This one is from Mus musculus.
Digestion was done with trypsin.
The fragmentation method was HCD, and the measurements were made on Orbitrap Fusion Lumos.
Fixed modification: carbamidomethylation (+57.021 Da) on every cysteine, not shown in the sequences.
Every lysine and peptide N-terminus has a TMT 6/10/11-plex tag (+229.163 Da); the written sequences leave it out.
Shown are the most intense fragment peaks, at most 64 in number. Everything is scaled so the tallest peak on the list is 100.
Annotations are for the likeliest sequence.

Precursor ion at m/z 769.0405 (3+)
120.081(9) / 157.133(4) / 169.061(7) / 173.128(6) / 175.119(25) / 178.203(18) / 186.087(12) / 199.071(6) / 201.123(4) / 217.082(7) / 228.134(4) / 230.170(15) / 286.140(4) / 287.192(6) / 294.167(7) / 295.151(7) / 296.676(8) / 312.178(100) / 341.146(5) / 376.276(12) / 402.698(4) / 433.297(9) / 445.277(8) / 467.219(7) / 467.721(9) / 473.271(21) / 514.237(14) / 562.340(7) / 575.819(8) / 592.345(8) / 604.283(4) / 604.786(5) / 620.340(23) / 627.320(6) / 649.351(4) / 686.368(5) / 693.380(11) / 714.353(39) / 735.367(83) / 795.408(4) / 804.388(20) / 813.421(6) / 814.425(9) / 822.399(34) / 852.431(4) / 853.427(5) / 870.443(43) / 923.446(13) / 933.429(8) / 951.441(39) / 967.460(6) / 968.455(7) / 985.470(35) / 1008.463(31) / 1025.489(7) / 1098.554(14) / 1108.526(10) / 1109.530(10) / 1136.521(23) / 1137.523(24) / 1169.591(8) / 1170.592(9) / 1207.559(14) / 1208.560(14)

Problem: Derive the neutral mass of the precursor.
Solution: With 1.00728 as the proton mass, (m/z − 1.00728) × 3 = 2304.100 Da.

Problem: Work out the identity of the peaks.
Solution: 175.119 (y1), 312.178 (y2), 514.237 (y4), 627.320 (y5), 714.353 (y6), 813.421 (y7), 870.443 (y8), 985.470 (y9), 1098.554 (y10), 1169.591 (y11), 287.192 (b1), 473.271 (b2), 620.340 (b3), 735.367 (b4), 822.399 (b5), 951.441 (b6), 1008.463 (b7), 1136.521 (b8), 1207.559 (b9), 294.167 (y2-H2O), 295.151 (y2-NH3), 795.408 (y7-H2O), 852.431 (y8-H2O), 967.460 (y9-H2O), 804.388 (b5-H2O), 933.429 (b6-H2O), 445.277 (a2), 592.345 (a3), 923.446 (a6), 1108.526 (a8), 173.128 (SI-CO internal), 186.087 (GQ internal), 199.071 (SE-H2O internal), 201.123 (SI internal), 217.082 (SE internal), 286.140 (LDG internal), 120.081 (imm F), 230.170 (cleaved tag), 1109.530 (a8 isotope), 1137.523 (b8 isotope), 1170.592 (y11 isotope), 1208.560 (b9 isotope)

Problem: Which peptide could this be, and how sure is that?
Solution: GWFDSEGQALDGVSISDHR
Confidence in the match: near certain
Not ruled out: none

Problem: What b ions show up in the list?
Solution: b1, b2, b3, b4, b5, b6, b7, b8 and b9.